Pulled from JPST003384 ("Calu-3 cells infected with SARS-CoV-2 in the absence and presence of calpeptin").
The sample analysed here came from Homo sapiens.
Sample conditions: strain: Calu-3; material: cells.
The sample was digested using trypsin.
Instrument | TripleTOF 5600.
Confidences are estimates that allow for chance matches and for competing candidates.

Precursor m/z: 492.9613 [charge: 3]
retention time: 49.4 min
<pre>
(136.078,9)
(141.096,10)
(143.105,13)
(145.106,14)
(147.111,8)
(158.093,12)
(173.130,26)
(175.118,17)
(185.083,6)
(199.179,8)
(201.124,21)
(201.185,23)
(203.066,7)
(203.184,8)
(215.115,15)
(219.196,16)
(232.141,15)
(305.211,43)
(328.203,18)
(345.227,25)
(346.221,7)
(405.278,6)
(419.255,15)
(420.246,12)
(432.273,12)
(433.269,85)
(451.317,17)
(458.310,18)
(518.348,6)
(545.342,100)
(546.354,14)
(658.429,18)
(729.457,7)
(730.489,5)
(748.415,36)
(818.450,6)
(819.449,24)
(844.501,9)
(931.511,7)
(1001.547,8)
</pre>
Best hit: [iTRAQ8plex]-QLSDAISIIGR [near certain, 99%]
Molecular formula: C57[13C]7H113N18[15N]O20; Calculated monoisotopic mass: 1475.8614 Da; Cleavages seen: 10 of 10; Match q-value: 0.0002; From protein: Exportin-2 (CSE1L, P55060); Position in protein: 110-120; Precursor neutral mass: 1475.862 Da; Residues whose order the peaks leave open: none
What each peak is:
- 158.093: y1-17
- 173.130: int. LS-28
- 175.118: y1
- 201.124: int. LS
- 203.066: int. SD
- 215.115: y2-17
- 232.141: y2
- 305.211: cleaved tag
- 328.203: y3-17
- 345.227: y3
- 405.278: a1
- 433.269: b1
- 458.310: y4
- 545.342: y5
- 546.354: b2
- 658.429: y6
- 729.457: y7
- 748.415: b4
- 819.449: b5
- 844.501: y8
- 931.511: y9
- 1001.547: b7-18